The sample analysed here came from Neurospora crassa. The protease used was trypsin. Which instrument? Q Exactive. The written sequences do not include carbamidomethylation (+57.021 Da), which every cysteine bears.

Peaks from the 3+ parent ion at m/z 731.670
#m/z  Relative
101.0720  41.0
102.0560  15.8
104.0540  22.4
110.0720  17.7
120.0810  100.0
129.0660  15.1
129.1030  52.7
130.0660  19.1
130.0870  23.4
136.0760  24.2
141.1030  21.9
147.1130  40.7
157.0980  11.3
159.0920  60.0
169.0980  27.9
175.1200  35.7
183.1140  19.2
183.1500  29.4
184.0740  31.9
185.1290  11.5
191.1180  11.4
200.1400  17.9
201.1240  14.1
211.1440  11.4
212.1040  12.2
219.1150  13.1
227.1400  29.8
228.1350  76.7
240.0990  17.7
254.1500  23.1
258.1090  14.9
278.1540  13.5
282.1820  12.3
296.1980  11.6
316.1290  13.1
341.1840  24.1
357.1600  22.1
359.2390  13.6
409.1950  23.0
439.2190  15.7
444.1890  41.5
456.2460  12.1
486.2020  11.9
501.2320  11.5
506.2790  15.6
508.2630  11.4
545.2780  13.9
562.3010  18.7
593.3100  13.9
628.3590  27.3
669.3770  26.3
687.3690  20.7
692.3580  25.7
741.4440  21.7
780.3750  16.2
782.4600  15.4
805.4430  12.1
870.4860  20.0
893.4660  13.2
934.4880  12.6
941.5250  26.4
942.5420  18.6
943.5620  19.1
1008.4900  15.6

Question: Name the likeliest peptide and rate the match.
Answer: WEQMPMQEQAELWM[Oxidation]ALR (0.99)

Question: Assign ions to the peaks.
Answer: 175.12 -> y1; 359.24 -> y3; 506.28 -> y4; 692.36 -> y5; 805.44 -> y6; 934.49 -> y7; 316.13 -> b2; 444.19 -> b3; 628.36 -> y5-CH4SO; 741.44 -> y6-CH4SO; 870.49 -> y7-CH4SO; 941.53 -> y8-CH4SO; 101.07 -> imm(Q); 102.06 -> imm(E); 104.05 -> imm(M); 159.09 -> imm(W)